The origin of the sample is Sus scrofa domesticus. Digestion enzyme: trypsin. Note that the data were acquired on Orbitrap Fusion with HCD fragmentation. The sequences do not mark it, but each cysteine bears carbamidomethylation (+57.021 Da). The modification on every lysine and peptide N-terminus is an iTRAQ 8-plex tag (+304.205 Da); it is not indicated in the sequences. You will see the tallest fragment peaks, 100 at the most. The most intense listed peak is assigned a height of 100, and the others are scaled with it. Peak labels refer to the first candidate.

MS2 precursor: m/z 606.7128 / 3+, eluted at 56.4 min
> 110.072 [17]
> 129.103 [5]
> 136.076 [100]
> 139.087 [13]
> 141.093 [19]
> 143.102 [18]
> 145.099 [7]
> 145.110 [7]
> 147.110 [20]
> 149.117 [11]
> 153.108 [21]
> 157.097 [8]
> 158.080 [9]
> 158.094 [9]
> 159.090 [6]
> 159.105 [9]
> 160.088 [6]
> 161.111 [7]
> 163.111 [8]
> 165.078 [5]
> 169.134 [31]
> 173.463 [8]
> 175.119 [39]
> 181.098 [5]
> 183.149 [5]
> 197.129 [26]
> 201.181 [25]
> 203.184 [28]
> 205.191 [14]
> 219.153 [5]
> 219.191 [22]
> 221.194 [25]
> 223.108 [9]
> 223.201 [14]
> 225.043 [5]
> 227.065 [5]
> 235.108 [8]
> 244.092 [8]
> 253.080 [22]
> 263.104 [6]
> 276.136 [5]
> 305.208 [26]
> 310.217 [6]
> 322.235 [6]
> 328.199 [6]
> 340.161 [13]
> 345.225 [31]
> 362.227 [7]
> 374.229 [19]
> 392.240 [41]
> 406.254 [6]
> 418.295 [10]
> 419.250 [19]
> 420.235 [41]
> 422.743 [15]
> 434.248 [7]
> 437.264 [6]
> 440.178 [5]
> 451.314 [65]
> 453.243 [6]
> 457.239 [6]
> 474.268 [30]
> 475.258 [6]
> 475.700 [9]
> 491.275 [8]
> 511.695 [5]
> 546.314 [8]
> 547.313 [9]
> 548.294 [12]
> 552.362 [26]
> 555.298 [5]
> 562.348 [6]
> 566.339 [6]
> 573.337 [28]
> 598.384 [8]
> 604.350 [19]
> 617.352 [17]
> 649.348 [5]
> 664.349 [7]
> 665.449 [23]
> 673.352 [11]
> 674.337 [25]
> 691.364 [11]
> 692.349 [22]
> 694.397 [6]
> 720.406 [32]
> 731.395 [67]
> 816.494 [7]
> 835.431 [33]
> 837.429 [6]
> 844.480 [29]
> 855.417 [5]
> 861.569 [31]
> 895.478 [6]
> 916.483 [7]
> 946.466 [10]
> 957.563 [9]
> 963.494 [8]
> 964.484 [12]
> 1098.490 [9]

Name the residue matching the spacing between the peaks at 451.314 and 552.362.
Peak-to-peak difference 101.048; matches threonine (T), residue mass 101.048.

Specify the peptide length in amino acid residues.
12 residues long.

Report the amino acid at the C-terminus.
K = lysine.

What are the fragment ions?
| m/z | ion |
|---|---|
| 451.314 | y1 +K |
| 552.362 | y2 +T |
| 665.449 | y3 +L |
| 861.569 | y5 +PV |
| 392.240 | b1 +S |
| 546.314 | b3 +PG |
| 617.352 | b4 +A |
| 731.395 | b5 +N |
| 844.480 | b6 +L |
| 957.563 | b7 +L |
| 340.161 | internal PGAN |
| 453.243 | internal PGANL |

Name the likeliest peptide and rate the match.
{"SPGANLLPVLTK": "99%"}